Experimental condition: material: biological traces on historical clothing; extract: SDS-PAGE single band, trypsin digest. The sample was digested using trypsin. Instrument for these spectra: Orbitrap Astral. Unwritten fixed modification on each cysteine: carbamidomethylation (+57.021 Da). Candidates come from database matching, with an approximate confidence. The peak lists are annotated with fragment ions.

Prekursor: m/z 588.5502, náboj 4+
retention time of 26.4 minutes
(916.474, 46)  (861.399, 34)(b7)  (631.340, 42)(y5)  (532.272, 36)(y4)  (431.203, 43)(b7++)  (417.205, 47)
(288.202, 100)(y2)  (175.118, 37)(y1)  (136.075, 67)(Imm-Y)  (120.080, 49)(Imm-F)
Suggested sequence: FHHPENVVITTPANYVEDLR
Certainty: probable, 90%
Calculated monoisotopic mass: 2350.1706 Da | Matched intensity: 82% | Bonds covered: 5 of 19 | Order not shown by the fragments: F1-V7, V8-Y15, E17-D18